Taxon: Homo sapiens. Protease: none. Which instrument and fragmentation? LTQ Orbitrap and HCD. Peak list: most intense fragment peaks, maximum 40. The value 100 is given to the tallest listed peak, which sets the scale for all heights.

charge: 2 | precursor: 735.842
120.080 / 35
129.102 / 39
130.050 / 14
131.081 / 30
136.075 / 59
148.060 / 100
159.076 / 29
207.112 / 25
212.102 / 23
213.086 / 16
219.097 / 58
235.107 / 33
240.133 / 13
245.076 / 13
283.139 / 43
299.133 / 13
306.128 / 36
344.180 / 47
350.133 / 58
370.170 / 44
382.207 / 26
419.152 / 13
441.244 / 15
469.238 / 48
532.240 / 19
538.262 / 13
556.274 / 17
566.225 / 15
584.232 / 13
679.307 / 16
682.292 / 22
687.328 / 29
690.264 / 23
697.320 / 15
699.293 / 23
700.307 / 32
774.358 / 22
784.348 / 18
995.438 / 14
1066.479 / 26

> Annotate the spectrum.
148.060  y1 +E
219.097  y2 +A
306.128  y3 +S
687.328  y7
774.358  y8 +S
235.107  b2 +YA
350.133  b3 +D
584.232  b5 +FS
697.320  b6 +I
784.348  b7 +S
995.438  b9 +PN
1066.479  b10 +A
130.050  y1-H2O
566.225  b5-H2O
679.307  b6-H2O
207.112  a2
131.081  int. SA-CO
159.076  int. SA
212.102  int. PN
283.139  int. PNA
299.133  int. SPN
370.170  int. SPNA
382.207  int. PNAV
469.238  int. PNAVS
120.080  imm(F)
136.075  imm(Y)

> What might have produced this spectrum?
YADFSISPNAVSAE
Match probability: 0.99
Next best: none found

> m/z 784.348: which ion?
m/z 784.348 represents b7, namely the first 7 residues (YADFSIS), charge 1+.

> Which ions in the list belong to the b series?
b2, b3, b5, b6, b7, b9 and b10.